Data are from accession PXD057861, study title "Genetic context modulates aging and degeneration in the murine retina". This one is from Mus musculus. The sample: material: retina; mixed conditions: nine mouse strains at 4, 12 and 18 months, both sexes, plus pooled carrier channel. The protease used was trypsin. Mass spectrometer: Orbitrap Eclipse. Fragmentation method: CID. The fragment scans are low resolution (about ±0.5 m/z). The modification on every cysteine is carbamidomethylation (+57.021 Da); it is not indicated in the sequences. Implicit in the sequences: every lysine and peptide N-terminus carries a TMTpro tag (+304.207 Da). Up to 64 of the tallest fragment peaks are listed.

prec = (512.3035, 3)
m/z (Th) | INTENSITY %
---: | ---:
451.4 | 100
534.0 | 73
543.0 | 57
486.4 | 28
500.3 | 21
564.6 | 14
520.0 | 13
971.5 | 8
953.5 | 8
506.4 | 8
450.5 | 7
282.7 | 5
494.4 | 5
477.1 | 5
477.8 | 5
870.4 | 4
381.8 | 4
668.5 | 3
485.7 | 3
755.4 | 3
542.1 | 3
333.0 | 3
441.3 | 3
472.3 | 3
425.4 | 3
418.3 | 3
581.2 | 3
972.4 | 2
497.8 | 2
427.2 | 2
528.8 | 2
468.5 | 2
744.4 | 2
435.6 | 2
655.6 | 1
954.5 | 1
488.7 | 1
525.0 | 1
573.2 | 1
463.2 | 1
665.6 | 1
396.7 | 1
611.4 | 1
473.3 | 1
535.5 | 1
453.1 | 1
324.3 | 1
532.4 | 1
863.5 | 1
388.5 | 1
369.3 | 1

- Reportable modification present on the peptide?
  Nope.

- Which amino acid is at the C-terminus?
  Lysine, written K.

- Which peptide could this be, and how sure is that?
  1) IYSSDTIK - 0.99

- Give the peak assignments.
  [(451.4, "y1"), (564.6, "y2"), (282.7, "y2^2"), (418.3, "b1"), (581.2, "b2"), (668.5, "b3"), (755.4, "b4"), (870.4, "b5"), (971.5, "b6"), (486.4, "b6^2"), (543.0, "b7^2"), (381.8, "y4-18^2"), (425.4, "y5-18^2"), (953.5, "b6-18"), (534.0, "b7-18^2"), (972.4, "b6 13C")]

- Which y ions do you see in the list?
  y1 and y2.